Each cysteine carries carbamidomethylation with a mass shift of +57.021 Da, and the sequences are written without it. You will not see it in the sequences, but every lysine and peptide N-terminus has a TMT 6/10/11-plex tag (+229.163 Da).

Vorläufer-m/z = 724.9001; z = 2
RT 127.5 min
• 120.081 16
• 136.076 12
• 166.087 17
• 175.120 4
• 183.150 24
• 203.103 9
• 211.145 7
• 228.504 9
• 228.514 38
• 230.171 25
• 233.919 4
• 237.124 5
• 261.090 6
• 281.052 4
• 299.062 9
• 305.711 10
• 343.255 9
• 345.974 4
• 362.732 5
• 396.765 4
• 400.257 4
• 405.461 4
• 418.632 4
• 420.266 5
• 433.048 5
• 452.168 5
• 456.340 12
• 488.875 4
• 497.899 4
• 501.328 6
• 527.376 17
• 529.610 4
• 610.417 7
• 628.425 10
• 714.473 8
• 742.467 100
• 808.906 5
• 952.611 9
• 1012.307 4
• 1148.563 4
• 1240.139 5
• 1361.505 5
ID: ILATNPIMEAF (confidence 99%)
PTMs: only the fixed ones
Molecular formula: C64[13C]4H110N13[15N]O18S
Calculated monoisotopic mass: 1447.7948 Da
Matched intensity: 60%
Neutral mass: 1447.786 Da
Residues whose order the peaks leave open: P6-I7, M8-E9
Interpreted peaks: 120.081 immonium F, 166.087 y1, 183.150 int. PI-28, 211.145 int. PI, 230.171 intact tag, 237.124 y2, 261.090 int. ME, 343.255 b1, 456.340 b2, 527.376 b3, 610.417 b4-18, 628.425 b4, 714.473 a5, 742.467 b5, 952.611 b7

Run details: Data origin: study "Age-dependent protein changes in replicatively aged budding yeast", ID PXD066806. The sample was prepared from Saccharomyces cerevisiae. Sample conditions: strain: BY4743 (diploid); material: isolated nuclei. The digesting enzyme was trypsin. These spectra were measured on Q Exactive.